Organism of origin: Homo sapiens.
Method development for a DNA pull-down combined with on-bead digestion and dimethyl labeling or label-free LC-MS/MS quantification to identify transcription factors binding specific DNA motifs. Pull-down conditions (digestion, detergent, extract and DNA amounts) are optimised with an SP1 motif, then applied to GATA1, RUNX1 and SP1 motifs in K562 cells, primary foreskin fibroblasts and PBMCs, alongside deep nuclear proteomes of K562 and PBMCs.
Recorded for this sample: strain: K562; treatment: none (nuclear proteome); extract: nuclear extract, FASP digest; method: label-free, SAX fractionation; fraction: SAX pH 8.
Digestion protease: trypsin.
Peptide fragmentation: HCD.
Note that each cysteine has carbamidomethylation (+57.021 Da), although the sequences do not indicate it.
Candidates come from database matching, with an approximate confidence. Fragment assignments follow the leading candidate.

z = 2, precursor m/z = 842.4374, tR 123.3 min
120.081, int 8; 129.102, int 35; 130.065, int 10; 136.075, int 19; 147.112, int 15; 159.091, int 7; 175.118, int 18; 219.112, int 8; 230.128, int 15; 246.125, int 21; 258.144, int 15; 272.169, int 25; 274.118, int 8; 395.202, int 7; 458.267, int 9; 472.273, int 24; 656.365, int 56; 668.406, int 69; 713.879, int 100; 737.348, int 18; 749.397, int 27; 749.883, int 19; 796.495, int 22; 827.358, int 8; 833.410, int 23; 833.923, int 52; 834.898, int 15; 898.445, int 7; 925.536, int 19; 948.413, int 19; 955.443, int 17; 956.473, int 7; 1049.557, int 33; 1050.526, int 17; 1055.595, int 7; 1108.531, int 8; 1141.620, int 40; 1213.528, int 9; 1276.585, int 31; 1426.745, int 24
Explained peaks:
175.118  y1 +R
272.169  y2 +P
458.267  y4 +SV
668.406  y6 +PL
796.495  y7 +K
925.536  y8 +E
1141.620  y10 +SE
656.365  y12++ +GL
1426.745  y13 +N(+0.98)
713.879  y13++
749.397  y14++ +A
230.128  a2
833.923  prec-NH3++
258.144  EK internal
159.091  Imm-W
Proposed peptides:
1. WAN(+0.98)GLSEEKPLSVPR | 99%
Chemical formula: C75H118N20O24
Calculated monoisotopic mass: 1682.8628 Da
Bond coverage: 10 of 14
Measured neutral mass: 1682.860 Da
Order taken from the database: G4-L5, S6-E7, P10-L11, S12-V13